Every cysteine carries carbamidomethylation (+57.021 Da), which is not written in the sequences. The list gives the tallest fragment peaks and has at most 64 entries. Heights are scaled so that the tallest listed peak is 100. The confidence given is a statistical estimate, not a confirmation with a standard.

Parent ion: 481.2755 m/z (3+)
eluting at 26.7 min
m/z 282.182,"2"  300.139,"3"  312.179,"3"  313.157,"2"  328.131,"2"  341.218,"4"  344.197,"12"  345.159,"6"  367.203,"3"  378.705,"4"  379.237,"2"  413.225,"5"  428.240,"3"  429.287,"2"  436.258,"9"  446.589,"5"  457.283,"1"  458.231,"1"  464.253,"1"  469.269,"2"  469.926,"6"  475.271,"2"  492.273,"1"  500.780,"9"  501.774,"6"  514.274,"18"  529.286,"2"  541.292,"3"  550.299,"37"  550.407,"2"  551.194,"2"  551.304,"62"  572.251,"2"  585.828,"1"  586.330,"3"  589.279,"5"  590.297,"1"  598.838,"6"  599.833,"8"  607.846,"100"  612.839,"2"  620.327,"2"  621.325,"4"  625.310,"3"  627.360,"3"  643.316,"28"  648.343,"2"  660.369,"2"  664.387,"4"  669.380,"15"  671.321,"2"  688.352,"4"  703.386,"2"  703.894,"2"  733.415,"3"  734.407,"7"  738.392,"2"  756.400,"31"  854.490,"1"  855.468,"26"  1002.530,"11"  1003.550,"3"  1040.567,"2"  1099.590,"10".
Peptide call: NLLTENIEALRR
Chance of being right: 0.99
Alternatives: none in contention
Error: -0.1 ppm
Measured neutral mass: 1440.805 Da
Order taken from the database: I7-R12
Identified fragments: 379.237: y6(2+) | 436.258: y7(2+) | 500.780: y8(2+) | 551.304: y9(2+) | 607.846: y10(2+) | 664.387: y11(2+) | 341.218: b3 | 627.360: y5-NH3 | 854.490: y7-NH3 | 598.838: y10-H2O(2+) | 475.271: prec-H2O(3+)
Probably co-isolated: MNVPFVIETTHR, charge 3, m/z 481.92; its peaks: 312.179: y2 | 345.159: b3 | 413.225: y3 | 514.274: y4 | 589.279: b5 | 643.316: y5 | 688.352: b6 | 756.400: y6 | 855.468: y7 | 1002.530: y8 | 1099.590: y9

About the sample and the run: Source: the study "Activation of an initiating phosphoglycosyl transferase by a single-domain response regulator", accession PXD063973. The specimen is from Myxococcus xanthus DK 1622. The sample: strain: DK1622 background; material: cells. Enzyme used for proteolysis: trypsin. The fragmentation method was HCD, and the measurements were made on Orbitrap Exploris 480.